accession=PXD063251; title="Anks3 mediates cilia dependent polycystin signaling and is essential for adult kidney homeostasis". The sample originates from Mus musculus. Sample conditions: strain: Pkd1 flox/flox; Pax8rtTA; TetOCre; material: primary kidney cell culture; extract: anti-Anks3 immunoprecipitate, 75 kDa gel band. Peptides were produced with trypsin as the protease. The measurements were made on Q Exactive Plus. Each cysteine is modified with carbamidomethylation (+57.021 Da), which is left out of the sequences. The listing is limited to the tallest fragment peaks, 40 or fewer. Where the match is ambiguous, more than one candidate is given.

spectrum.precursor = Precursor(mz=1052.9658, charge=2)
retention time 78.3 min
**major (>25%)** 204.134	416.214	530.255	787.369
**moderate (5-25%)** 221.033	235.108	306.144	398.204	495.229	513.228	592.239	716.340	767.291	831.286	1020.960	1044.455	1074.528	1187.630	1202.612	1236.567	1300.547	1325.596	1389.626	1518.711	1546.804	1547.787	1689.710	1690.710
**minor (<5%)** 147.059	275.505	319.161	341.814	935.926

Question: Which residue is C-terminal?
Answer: That is lysine (K).

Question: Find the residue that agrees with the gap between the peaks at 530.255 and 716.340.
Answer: Between the peaks lies a gap of 186.085, matching tryptophan (W), for which the residue mass is 186.079.

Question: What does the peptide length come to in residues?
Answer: 19 amino acid residues.

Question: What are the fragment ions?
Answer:
ion	m/z
y(4)	416.214
y(2)	204.134
y(5)	530.255
y(7)	787.369
precursor-CH4SO++	1020.960
y(4)-H2O	398.204
b(15) iso1	1690.710
y(10)	1074.528
y(5)-NH3	513.228
b(7)	831.286
b(15)	1689.710
b(13)-CH4SO	1325.596
b(7)-CH4SO	767.291
b(12)-H2O	1300.547
y(6)	716.340
y(14)	1518.711
precursor-NH3++	1044.455
y(17)++	935.926
y(3)	319.161

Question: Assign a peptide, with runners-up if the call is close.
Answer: M(ox)SQSHEDSLTSVAWNPDGK
Confidence in the match: confident

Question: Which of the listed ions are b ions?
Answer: b7 and b15.

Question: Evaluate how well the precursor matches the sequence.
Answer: Using the theoretical m/z of 1052.9657, one obtains an error of +0.1 ppm.

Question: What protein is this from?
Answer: WD repeat-containing protein 26 (Wdr26, Q8C6G8), residues 421 to 439.